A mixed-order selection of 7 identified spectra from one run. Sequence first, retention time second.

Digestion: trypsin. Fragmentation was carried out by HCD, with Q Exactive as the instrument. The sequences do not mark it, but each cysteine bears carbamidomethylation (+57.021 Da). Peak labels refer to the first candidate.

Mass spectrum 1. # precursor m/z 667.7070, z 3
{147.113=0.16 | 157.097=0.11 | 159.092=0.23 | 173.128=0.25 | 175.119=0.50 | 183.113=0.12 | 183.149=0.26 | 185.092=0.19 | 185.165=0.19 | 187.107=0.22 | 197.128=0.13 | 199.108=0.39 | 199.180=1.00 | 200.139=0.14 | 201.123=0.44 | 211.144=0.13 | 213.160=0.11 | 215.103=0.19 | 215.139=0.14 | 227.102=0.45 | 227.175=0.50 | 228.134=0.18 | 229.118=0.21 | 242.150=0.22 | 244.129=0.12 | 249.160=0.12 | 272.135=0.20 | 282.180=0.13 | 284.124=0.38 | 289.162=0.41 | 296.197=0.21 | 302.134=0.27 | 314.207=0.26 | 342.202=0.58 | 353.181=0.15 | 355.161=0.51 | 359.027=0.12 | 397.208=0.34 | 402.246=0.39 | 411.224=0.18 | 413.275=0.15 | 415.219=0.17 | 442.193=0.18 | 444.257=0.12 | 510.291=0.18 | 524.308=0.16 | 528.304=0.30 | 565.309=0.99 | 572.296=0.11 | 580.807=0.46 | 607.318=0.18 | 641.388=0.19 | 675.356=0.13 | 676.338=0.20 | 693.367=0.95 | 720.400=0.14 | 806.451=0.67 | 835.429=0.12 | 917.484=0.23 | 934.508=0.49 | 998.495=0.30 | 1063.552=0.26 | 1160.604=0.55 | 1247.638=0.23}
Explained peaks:
175.119	y1 +R
289.162	y2 +N
402.246	y3 +L
565.309	y4 +Y
693.367	y5 +Q
806.451	y6 +L
934.508	y7 +Q
1063.552	y8 +E
1160.604	y9 +P
580.807	y9^2
1247.638	y10 +S
227.175	b2 +LI
342.202	b3 +D
528.304	b5 +VS
641.388	b6 +L
272.135	y2-NH3
676.338	y5-NH3
917.484	y7-NH3
572.296	y9-NH3^2
510.291	b5-H2O
199.180	a2
314.207	a3
157.097	int. SP-CO
173.128	int. SL-CO
183.113	int. SL-H2O
185.092	int. SP
187.107	int. VS
199.108	int. PE-CO
200.139	int. LN-CO
201.123	int. SL
215.103	int. DV
227.102	int. PE
228.134	int. LN
229.118	int. ID
242.150	int. QL
284.124	int. DVS-H2O
302.134	int. DVS
355.161	int. PEQ
413.275	int. VSLL
415.219	int. IDVS
442.193	int. SPEQ
Peptide: LIDVSLLSPEQLQYLNR (prob. 0.99)
RT: 49.5 min

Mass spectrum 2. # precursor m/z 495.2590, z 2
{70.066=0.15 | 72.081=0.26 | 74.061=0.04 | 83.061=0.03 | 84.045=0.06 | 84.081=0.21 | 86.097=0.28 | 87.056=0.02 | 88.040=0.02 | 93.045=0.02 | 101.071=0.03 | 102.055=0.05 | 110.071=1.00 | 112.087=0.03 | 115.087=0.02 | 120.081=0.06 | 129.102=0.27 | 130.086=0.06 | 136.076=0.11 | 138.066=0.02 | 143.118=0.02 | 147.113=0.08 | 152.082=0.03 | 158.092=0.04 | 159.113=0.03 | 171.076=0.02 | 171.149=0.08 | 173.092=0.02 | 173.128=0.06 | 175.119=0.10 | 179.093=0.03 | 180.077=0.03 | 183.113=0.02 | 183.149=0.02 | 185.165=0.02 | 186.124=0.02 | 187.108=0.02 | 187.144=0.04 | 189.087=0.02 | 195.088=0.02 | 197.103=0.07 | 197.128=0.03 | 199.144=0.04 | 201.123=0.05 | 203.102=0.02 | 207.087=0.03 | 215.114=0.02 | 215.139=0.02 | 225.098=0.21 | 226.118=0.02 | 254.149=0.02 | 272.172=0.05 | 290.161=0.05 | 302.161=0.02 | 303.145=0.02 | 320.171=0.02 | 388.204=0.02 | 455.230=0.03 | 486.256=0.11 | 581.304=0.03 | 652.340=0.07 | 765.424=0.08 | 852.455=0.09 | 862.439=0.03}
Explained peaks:
175.119	y1 +R
581.304	y5
652.340	y6 +A
765.424	y7 +L
852.455	y8 +S
225.098	b2 +HS
158.092	y1-NH3
215.114	y2-NH3
207.087	b2-H2O
320.171	b3-H2O
197.103	a2
486.256	p-H2O^2
173.128	int. SL-CO
183.113	int. SL-H2O
201.123	int. SL
72.081	imm(V)
86.097	imm(L/I)
110.071	imm(H)
112.087	imm(R-NH3)
136.076	imm(Y)
Peptide: HSLASYVGR (prob. 0.90)
RT: 12.7 min

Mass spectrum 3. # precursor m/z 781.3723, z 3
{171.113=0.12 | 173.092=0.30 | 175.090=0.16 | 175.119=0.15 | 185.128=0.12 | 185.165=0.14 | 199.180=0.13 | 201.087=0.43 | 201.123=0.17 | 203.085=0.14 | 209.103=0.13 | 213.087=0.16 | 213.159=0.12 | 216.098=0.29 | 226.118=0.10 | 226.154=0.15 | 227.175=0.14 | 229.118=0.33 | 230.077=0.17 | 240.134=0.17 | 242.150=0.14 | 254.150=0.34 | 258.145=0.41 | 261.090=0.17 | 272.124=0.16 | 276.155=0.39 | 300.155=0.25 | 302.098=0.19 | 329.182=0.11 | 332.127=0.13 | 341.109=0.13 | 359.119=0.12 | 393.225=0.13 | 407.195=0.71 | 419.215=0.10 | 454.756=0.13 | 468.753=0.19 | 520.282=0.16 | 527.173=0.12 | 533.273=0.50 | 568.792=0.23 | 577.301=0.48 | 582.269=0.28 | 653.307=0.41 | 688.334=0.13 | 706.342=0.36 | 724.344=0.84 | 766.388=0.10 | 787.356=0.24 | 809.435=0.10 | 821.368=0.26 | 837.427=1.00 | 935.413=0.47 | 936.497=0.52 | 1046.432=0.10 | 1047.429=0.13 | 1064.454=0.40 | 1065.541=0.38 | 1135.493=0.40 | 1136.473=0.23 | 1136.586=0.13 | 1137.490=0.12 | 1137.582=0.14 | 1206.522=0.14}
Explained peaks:
276.155	y2 +EK
407.195	y3 +M
520.282	y4 +L
577.301	y5 +G
706.342	y6 +E
821.368	y7 +D
935.413	y8 +N
1064.454	y9 +E
1135.493	y10 +A
1206.522	y11 +A
203.085	b2 +AM
332.127	b3 +E
582.269	b5 +LH
653.307	b6 +A
724.344	b7 +A
837.427	b8 +L
419.215	b8^2
936.497	b9 +V
468.753	b9^2
1065.541	b10 +E
533.273	b10^2
568.792	b11^2 +A
258.145	y2-H2O
688.334	y6-H2O
1047.429	y9-NH3
175.090	a2
809.435	a8
171.113	int. GL
173.092	int. EA-CO
185.128	int. AL
185.165	int. LV-CO
201.087	int. EA
201.123	int. VE-CO
209.103	int. HA
213.159	int. LV
229.118	int. VE
230.077	int. ND
261.090	int. ME
272.124	int. EAA
300.155	int. VEA
302.098	int. DEG
341.109	int. END-H2O
359.119	int. END
393.225	int. LHAA
Peptide: AMELHAALVEAAAENDEGLMEK (prob. 0.99)
RT: 32.2 min

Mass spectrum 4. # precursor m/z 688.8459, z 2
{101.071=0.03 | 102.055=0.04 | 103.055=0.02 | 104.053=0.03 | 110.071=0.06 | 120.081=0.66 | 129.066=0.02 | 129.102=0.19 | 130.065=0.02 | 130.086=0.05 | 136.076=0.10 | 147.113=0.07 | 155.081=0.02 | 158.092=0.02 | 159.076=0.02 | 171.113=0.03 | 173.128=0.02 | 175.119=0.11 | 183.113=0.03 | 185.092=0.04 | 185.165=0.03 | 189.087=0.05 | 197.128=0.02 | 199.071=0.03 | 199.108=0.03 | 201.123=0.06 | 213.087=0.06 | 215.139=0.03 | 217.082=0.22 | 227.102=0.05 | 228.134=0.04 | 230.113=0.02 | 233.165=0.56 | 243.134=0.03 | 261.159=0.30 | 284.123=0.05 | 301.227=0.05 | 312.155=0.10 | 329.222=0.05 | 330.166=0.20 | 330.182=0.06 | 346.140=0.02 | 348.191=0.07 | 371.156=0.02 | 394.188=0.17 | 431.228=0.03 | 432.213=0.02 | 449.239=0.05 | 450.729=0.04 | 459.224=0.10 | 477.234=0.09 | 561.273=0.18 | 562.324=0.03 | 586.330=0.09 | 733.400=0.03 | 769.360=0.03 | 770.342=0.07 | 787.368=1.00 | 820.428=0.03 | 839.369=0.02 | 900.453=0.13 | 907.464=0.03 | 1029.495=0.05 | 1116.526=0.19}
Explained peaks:
175.119	y1 +R
561.273	y5
787.368	y7 +PE
394.188	y7^2
900.453	y8 +L
450.729	y8^2
1029.495	y9 +E
1116.526	y10 +S
261.159	b2 +FL
348.191	b3 +S
477.234	b4 +E
158.092	y1-NH3
769.360	y7-H2O
770.342	y7-NH3
330.182	b3-H2O
459.224	b4-H2O
233.165	a2
449.239	a4
173.128	int. LS-CO
183.113	int. LS-H2O
189.087	int. SE-CO
199.071	int. SE-H2O
199.108	int. PE-CO
201.123	int. LS
215.139	int. EL-CO
217.082	int. SE
227.102	int. PE
243.134	int. EL
284.123	int. PEG
312.155	int. LSE-H2O
330.166	int. LSE
371.156	int. PEGS
101.071	imm(Q)
102.055	imm(E)
120.081	imm(F)
Peptide: FLSELPEGSQNR (prob. 0.99)
RT: 18.3 min

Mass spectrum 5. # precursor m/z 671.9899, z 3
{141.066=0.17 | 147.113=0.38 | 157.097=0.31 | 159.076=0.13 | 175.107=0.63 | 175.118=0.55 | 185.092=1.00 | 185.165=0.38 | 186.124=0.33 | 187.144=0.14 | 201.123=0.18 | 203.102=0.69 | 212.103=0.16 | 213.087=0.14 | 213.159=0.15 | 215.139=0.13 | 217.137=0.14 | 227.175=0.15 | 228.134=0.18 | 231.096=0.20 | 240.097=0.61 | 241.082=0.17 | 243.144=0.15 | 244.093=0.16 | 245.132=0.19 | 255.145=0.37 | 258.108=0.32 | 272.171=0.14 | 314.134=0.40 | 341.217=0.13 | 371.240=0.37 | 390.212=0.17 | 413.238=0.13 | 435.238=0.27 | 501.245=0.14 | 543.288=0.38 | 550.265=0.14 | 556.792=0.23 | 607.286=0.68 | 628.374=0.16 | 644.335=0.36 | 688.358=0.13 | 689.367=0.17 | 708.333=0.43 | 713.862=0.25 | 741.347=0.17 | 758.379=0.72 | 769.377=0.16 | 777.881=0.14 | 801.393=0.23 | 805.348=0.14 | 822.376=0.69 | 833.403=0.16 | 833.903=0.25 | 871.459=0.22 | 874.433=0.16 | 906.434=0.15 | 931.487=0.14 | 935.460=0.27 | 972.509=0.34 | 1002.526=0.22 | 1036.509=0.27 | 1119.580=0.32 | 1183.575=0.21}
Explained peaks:
175.118	y1 +R
435.238	y3 +M[Oxidation]I
550.265	y4 +D
607.286	y5 +G
708.333	y6 +T
822.376	y7 +N
935.460	y8 +I
1036.509	y9 +T
1183.575	y10 +F
777.881	y14^2
906.434	y16^2 +EQ
203.102	b2 +TT
371.240	y3-CH4SO
543.288	y5-CH4SO
644.335	y6-CH4SO
758.379	y7-CH4SO
805.348	y7-NH3
871.459	y8-CH4SO
972.509	y9-CH4SO
1119.580	y10-CH4SO
833.403	y15-NH3^2
874.433	y16-CH4SO^2
185.092	b2-H2O
314.134	b3-H2O
175.107	a2
243.144	int. GGK
244.093	int. EGG
390.212	int. GGKF
833.903	y15-NH3^2+i
Peptide: TTEQEGGKFTINTGDM[Oxidation]IR (prob. 0.99)
RT: 15.3 min

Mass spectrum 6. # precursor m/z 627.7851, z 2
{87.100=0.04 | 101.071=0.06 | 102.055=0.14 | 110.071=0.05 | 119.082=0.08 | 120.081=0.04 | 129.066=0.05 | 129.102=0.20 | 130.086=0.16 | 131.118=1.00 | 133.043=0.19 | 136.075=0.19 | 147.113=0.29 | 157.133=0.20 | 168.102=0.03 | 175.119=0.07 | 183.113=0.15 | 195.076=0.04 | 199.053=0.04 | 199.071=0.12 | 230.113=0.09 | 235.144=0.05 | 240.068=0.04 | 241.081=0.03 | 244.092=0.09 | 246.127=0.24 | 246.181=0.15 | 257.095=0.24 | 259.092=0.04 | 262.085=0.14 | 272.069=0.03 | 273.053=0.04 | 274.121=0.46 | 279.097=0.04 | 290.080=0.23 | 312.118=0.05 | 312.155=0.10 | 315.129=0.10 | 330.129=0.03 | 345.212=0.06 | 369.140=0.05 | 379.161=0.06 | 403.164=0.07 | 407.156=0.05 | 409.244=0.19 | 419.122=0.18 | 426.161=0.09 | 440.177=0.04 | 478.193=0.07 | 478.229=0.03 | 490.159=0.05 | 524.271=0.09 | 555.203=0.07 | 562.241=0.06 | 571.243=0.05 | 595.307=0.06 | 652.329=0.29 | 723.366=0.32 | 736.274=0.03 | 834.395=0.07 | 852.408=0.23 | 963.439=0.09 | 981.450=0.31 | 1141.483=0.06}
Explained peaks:
147.113	y1 +K
246.181	y2 +V
409.244	y3 +Y
524.271	y4 +D
595.307	y5 +A
652.329	y6 +G
723.366	y7 +A
852.408	y8 +E
981.450	y9 +E
1141.483	y10 +C
571.243	y10^2
274.121	b2 +LC
403.164	b3 +E
129.102	y1-H2O
130.086	y1-NH3
834.395	y8-H2O
963.439	y9-H2O
562.241	y10-H2O^2
246.127	a2
101.071	int. AG-CO
129.066	int. AG
241.081	int. EE-H2O
244.092	int. GAD
259.092	int. EE
262.085	int. CE-CO
272.069	int. CE-H2O
279.097	int. DY
290.080	int. CE
312.118	int. EEA-H2O
315.129	int. AGAD
330.129	int. EEA
407.156	int. GADY
419.122	int. CEE
490.159	int. CEEA
102.055	imm(E)
133.043	imm(C(cam))
136.075	imm(Y)
Peptide: LCEEAGADYVK (prob. 0.90)
RT: 13.5 min

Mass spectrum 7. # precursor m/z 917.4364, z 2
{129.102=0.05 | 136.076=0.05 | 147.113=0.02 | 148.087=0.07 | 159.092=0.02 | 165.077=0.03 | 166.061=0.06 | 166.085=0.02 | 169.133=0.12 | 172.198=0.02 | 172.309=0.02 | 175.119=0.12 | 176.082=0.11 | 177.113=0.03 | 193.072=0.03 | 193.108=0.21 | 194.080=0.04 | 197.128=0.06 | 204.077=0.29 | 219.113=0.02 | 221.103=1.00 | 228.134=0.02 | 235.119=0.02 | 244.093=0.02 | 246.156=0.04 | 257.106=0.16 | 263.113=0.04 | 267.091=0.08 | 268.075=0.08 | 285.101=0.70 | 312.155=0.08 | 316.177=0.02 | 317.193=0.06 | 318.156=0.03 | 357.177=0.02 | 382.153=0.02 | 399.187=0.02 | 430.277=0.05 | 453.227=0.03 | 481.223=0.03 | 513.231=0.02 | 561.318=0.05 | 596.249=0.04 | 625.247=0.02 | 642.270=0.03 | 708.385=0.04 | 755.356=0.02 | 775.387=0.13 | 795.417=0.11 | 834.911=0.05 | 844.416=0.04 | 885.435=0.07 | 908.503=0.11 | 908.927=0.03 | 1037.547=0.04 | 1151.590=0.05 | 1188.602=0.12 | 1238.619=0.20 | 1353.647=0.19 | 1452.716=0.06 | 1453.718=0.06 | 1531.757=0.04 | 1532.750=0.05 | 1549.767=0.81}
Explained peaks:
175.119	y1 +R
246.156	y2 +A
317.193	y3 +A
430.277	y4 +L
561.318	y5 +M
708.385	y6 +F
795.417	y7 +S
908.503	y8 +L
1037.547	y9 +E
1151.590	y10 +N
1238.619	y11 +S
1353.647	y12 +D
1452.716	y13 +V
1549.767	y14 +P
775.387	y14^2
285.101	b2 +M[Oxidation]H
382.153	b3 +P
481.223	b4 +V
596.249	b5 +D
1531.757	y14-H2O
1532.750	y14-NH3
834.911	y15-H2O^2
221.103	b2-CH4SO
267.091	b2-H2O
318.156	b3-CH4SO
257.106	a2
453.227	a4
885.435	p-CH4SO^2
908.927	p-NH3^2
169.133	int. PV-CO
197.128	int. PV
235.119	int. HP
244.093	int. NE
312.155	int. PVD
357.177	int. NEL
399.187	int. PVDS
513.231	int. PVDSN
642.270	int. PVDSNE
1453.718	y13+i
Peptide: M[Oxidation]HPVDSNELSFMLAAR (prob. 0.99)
RT: 27.5 min